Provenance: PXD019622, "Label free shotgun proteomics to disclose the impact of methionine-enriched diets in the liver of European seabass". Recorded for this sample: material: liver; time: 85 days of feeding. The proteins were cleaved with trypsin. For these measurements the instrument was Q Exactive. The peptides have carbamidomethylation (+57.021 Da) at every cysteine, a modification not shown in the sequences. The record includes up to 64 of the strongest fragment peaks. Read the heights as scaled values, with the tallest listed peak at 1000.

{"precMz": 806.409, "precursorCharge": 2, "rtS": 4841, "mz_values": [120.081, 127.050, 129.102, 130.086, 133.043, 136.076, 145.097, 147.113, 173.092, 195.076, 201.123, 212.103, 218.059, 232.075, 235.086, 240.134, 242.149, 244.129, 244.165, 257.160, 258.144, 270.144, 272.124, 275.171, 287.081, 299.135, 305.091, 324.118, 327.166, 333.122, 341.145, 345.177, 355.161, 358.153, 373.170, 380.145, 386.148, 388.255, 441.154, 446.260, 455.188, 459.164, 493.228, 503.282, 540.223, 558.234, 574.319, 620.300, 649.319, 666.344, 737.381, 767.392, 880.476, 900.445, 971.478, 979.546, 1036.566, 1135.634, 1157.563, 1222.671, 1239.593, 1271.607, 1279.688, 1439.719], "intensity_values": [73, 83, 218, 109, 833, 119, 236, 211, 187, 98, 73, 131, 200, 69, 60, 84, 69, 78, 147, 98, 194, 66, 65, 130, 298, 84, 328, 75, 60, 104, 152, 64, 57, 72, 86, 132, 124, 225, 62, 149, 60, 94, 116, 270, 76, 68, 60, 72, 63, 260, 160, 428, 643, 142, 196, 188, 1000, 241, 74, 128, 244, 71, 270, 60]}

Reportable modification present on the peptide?
No, none.

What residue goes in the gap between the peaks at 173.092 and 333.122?
A difference of 160.030 is observed; it matches cysteine (C) with carbamidomethylation, residue mass 160.031.

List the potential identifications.
* TACGSVGVLTYDLQK (prob. 99%)

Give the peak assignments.
y1 = 147.11; y2 = 275.17; y3 = 388.26; y4 = 503.28; y5 = 666.34; y6 = 767.39; y7 = 880.48; y8 = 979.55; y9 = 1036.57; y10 = 1135.63; y11 = 1222.67; y12 = 1279.69; y13 = 1439.72; b2 = 173.09; b3 = 333.12; y1-H2O = 129.10; y1-NH3 = 130.09; y2-H2O = 257.16; y2-NH3 = 258.14; y5-NH3 = 649.32; b5-H2O = 459.16; b6-H2O = 558.23; a2 = 145.10; int CG = 218.06; int AC = 232.08; int LQ = 242.15; int GSV = 244.13; int CGS-H2O = 287.08; int CGS = 305.09; int TYD = 380.15; int LTYD = 493.23; immonium C(cam) = 133.04; immonium Y = 136.08

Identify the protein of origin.
Uncharacterized protein (A0A8P4K3G8), residues 63 to 77.

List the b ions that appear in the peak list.
b2 and b3.

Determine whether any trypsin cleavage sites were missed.
No, none.